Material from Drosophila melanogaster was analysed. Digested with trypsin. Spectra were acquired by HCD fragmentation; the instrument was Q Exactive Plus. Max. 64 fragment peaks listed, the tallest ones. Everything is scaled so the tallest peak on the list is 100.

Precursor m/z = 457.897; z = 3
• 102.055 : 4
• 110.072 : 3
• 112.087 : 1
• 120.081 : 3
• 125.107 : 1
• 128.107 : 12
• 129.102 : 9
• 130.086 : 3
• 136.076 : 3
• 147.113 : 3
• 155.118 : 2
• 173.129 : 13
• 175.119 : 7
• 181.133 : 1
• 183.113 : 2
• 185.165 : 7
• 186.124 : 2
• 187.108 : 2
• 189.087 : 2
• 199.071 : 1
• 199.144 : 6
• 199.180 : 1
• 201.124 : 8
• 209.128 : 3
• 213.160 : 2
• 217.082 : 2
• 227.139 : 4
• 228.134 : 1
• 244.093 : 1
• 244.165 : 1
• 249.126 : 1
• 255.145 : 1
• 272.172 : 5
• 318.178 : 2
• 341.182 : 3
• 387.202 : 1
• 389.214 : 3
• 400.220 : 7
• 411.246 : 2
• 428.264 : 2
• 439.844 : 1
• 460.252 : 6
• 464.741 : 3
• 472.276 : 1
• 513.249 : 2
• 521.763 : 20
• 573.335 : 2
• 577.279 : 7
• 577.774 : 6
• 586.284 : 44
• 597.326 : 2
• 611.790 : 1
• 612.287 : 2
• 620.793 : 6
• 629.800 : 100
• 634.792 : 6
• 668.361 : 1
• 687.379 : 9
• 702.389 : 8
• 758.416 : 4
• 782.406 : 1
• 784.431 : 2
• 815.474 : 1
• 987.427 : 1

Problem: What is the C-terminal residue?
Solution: Arginine, R.

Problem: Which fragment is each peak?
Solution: 175.119 = y1+ +R, 272.172 = y2+ +P, 400.220 = y6++, 464.741 = y7++ +E, 521.763 = y8++ +N, 586.284 = y9++ +E, 629.800 = y10++ +S, 201.124 = b2+ +LS, 255.145 = y2-NH3+, 411.246 = y3-NH3+, 597.326 = y4-NH3+, 668.361 = y5-NH3+, 782.406 = y6-NH3+, 513.249 = y8-NH3++, 577.279 = y9-H2O++, 577.774 = y9-NH3++, 620.793 = y10-H2O++, 183.113 = b2-H2O+, 173.129 = a2+, 189.087 = int SE-CO, 199.071 = int SE-H2O, 217.082 = int SE, 244.093 = int EN, 102.055 = imm(E), 112.087 = imm(R-NH3)

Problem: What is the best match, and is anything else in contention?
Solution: LSENENAWRPR (near certain)

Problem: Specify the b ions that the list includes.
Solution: b2.

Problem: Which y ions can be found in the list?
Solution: y1, y2, y6, y7, y8, y9 and y10.

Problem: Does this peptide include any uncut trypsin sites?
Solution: There are none.

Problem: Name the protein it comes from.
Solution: Eukaryotic translation initiation factor 4G1, isoform B (eIF4G1, A8DZ29), residues 972 to 982.